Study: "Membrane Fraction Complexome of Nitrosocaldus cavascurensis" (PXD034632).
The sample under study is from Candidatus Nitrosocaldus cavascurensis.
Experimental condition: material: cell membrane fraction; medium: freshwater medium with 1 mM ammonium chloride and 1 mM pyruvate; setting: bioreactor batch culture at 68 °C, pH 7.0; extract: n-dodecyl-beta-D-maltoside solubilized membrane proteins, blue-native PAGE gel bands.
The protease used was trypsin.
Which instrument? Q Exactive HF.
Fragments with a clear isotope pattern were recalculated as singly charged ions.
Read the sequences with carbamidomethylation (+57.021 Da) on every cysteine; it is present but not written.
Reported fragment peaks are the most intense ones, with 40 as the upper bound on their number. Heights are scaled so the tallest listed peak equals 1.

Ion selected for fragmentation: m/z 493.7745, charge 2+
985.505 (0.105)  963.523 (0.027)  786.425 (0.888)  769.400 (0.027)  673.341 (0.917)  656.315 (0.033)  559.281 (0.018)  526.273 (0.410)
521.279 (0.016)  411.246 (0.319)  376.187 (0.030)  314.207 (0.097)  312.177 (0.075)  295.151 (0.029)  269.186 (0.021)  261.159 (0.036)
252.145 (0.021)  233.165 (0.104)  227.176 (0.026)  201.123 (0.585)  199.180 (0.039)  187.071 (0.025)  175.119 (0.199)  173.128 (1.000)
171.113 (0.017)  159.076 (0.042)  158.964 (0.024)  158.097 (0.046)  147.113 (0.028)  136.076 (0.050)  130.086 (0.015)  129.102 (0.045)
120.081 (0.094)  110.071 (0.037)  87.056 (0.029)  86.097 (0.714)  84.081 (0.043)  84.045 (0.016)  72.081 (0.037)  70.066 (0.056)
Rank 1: SLLFDVHR
Match probability: 0.99
Also possible: -
Mass error: -0.1 ppm; Backbone bonds with an ion: 6 of 7; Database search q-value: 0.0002; Protein match: Uncharacterized protein (NCAV_1684, A0A2K5AT92); Position in protein: 122-129; Taxon: Candidatus Nitrosocaldus; Order taken from the database: S1-L2
Fragment matches:
mz,ion
175.119,y1 +R
312.177,y2 +H
411.246,y3 +V
526.273,y4 +D
673.341,y5 +F
786.425,y6 +L
201.123,b2 +SL
314.207,b3 +L
295.151,y2-NH3
656.315,y5-NH3
769.400,y6-NH3
173.128,a2
199.180,internal LL-CO
227.176,internal LL
233.165,internal LF-CO
261.159,internal LF
376.187,internal LFD
72.081,V immonium
86.097,L/I immonium
110.071,H immonium
120.081,F immonium